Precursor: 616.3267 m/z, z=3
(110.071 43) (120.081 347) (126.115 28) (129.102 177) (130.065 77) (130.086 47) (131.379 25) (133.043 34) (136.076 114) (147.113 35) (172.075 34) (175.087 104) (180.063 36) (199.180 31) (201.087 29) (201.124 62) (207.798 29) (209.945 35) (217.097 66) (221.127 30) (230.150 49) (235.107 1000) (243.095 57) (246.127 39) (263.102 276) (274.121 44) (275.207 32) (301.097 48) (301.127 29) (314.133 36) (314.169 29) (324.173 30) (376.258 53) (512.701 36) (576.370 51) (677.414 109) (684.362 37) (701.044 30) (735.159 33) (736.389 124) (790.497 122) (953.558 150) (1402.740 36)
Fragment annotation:
- y1 +K, 147.113
- y2 +K, 275.207
- y3 +T, 376.258
- y5 +SL, 576.370
- y6 +T, 677.414
- y7 +L, 790.497
- y8 +Y, 953.558
- y13^2, 736.389
- b2 +DF, 263.102
- y1-18, 129.102
- y1-17, 130.086
- y12-17^2, 684.362
- a2, 235.107
- LS internal, 201.124
- TK internal, 230.150
- C[+57.0215]L-28 internal, 246.127
- C[+57.0215]L internal, 274.121
- imm. F, 120.081
- imm. C(cam), 133.043
- imm. Y, 136.076
Candidates, best first: {"DFLSGTC[+57.0215]LYLTSLTKK": "firm, 99%"}
Calculated mass: 1845.9546 Da
Explained intensity: 76%
Backbone bonds with an ion: 9 of 15
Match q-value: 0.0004
Source protein: Mannose-1-phosphate guanyltransferase (DASC09_063360, A0AAV5QVR3)
Observed mass: 1845.958 Da
Order not fixed by the main ion series: D1-F2, S4-L8, S12-L13

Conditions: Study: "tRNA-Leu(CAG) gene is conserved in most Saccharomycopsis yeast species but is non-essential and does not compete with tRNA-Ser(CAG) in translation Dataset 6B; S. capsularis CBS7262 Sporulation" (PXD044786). The biological source of the sample is Saccharomycopsis capsularis. The enzyme used for digestion was trypsin. For these measurements the instrument was Q Exactive and fragmentation was done by HCD.